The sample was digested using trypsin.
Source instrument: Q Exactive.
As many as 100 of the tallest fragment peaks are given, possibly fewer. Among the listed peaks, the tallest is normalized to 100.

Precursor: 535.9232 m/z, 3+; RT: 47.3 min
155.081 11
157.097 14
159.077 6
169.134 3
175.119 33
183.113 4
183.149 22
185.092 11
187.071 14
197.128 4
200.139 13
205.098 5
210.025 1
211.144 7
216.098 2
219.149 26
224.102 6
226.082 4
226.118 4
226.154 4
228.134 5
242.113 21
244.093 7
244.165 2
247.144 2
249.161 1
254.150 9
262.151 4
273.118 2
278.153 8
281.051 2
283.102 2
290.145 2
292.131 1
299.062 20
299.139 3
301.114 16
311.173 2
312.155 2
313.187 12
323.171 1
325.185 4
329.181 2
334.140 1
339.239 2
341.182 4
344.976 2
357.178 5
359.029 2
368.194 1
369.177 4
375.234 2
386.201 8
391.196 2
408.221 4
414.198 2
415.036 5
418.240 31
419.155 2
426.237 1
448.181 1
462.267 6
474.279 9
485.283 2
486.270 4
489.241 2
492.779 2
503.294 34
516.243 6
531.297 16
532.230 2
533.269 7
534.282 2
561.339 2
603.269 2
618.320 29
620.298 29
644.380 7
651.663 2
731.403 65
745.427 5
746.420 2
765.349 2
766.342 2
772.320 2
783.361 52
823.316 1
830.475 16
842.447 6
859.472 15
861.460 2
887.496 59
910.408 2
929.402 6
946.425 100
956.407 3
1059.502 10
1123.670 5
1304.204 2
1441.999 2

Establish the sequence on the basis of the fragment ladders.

For precursor m/z 535.9232 and charge 3+: neutral mass 1604.748 Da.

y series, C-terminal end first, starting from the mass of water plus a proton (19.018):
y1 175.119: +156.101 = R
y2 290.145: +115.026 = D
y3 418.240: +128.095 = K
y4 533.269: +115.029 = D
y5 620.298: +87.029 = S
y6 783.361: +163.063 = Y
y7 946.425: +163.064 = Y
y8 1059.502: +113.077 = L/I
Remaining mass between the last y ion and MH+: 546.25 = an unread stretch

Sequence with mass gaps: <546.25>LYYSDKDR. I and L are not distinguished.

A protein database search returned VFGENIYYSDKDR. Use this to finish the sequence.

Gap 546.25 -> VFGEN (546.244)
Whole peptide: calculated 1604.747 Da, measured 1604.748.

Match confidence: 0.99
Peak labels: 175.119 y1, 219.149 a2, 247.144 b2, 273.118 y2-NH3, 283.102 GEN-H2O internal, 290.145 y2, 301.114 GEN internal, 334.140 FGE internal, 357.178 ENI internal, 391.196 NIY internal, 414.198 GENI internal, 418.240 y3, 448.181 FGEN internal, 516.243 y4-NH3, 533.269 y4, 603.269 y5-NH3, 620.298 y5, 765.349 y6-H2O, 766.342 y6-NH3, 783.361 y6, 929.402 y7-NH3, 946.425 y7, 1059.502 y8